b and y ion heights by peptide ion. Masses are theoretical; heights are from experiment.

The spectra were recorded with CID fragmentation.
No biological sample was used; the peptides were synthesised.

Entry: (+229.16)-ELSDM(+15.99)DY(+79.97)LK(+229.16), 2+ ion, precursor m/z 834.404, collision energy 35
359.2128 <21> b(1)
376.2757 <26> y(1)
472.2969 <19> b(2)
489.3598 <8> y(2)
559.3289 <18> b(3)
655.3011 <2> y(8)^2+
674.3558 <100> b(4)
732.3895 <62> y(3)
821.3912 <2> b(5)
847.4164 <6> y(4)
936.4182 <40> b(6)
994.4518 <48> y(5)
1109.4788 <12> y(6)
1179.4479 <6> b(7)
1196.5107 <18> y(7)
1292.5319 <15> b(8)
1309.5948 <15> y(8)

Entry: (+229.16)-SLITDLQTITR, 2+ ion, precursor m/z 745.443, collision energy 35
276.1666 <2> y(2)
317.2022 <15> b(1)
389.2507 <2> y(3)
430.2863 <22> b(2)
490.2984 <3> y(4)
543.3704 <24> b(3)
618.3569 <3> y(5)
644.4180 <8> b(4)
731.4410 <100> y(6)
759.4450 <86> b(5)
846.4680 <8> y(7)
872.5291 <11> b(6)
947.5156 <30> y(8)
1000.5876 <12> b(7)
1060.5997 <20> y(9)
1101.6353 <7> b(8)
1173.6837 <15> y(10)
1214.7194 <3> b(9)
1315.7671 <6> b(10)

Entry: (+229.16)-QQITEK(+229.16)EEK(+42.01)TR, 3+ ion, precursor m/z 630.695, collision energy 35
276.1666 <3> y(2)
358.2288 <22> b(1)
446.2722 <34> y(3)
486.2874 <28> b(2)
531.3113 <76> y(6)^2+
575.3148 <39> y(4)
593.8635 <34> b(6)^2+
595.8326 <18> y(7)^2+
599.3714 <39> b(3)
646.3564 <22> y(8)^2+
658.3847 <67> b(7)^2+
700.4191 <12> b(4)
702.8984 <29> y(9)^2+
704.3574 <16> y(5)
722.9060 <100> b(8)^2+
766.9277 <54> y(10)^2+
807.9588 <56> b(9)^2+
829.4617 <22> b(5)
858.4826 <62> b(10)^2+
1061.6152 <4> y(6)
1190.6578 <2> y(7)
1291.7056 <5> y(8)

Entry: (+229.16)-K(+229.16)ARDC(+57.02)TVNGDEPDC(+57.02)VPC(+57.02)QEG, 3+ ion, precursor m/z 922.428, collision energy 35
333.1405 <1> y(3)
465.3003 <3> b(4)^2+
493.1711 <1> y(4)
590.2239 <34> y(5)
645.3737 <3> b(7)^2+
689.2923 <2> y(6)
702.3951 <5> b(8)^2+
730.9058 <1> b(9)^2+
849.3229 <2> y(7)
852.9406 <16> b(11)^2+
929.5933 <2> b(4)
958.9805 <25> b(13)^2+
1038.9957 <13> b(14)^2+
1061.4027 <6> y(9)
1088.5300 <82> b(15)^2+
1089.6239 <100> b(5)
1137.0564 <1> b(16)^2+
1190.4452 <3> y(10)
1217.0717 <4> b(17)^2+
1281.1010 <3> b(18)^2+
1575.6050 <2> y(14)